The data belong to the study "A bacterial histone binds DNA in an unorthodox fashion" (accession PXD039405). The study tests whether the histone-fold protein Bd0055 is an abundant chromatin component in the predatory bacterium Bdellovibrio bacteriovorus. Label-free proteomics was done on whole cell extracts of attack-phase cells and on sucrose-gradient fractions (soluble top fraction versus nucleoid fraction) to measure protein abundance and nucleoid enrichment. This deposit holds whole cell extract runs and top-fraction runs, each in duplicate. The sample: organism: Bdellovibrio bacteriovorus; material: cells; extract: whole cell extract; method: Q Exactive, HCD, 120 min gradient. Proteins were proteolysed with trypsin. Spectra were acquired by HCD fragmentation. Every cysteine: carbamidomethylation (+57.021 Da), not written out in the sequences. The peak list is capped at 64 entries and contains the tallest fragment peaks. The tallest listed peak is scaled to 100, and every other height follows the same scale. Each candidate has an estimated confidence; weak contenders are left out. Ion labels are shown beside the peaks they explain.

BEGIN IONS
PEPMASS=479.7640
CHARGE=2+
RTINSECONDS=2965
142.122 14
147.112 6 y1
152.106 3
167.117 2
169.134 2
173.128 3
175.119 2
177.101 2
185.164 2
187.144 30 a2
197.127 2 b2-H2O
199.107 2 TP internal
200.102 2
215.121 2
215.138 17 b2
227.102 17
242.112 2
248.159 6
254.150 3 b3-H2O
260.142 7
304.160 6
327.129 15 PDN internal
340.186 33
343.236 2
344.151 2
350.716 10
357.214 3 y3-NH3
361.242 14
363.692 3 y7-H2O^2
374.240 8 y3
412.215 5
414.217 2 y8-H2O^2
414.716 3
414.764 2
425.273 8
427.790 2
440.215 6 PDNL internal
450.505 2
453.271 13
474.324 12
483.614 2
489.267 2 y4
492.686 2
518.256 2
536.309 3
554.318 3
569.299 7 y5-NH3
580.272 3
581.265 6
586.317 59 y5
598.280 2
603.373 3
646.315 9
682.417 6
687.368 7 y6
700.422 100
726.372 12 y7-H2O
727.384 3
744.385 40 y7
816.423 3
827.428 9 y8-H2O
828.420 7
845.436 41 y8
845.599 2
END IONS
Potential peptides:
  ITGTPDNLK (0.99)
Modified residues: none
Molecular formula: C41H71N11O15
Calculated mass: 957.5131 Da
Precursor mass error: +0.4 ppm
Cleavages seen: 7 of 8
Source protein: Polyisoprenoid-binding protein (B9G79_13575, A0A1Z3NAR4)
Precursor neutral mass: 957.513 Da
Likely also present: AAGIQVDER (2+), giving y1 175.119, b3 200.102, y2 304.160, y4 518.256, y5 646.315, y7 816.423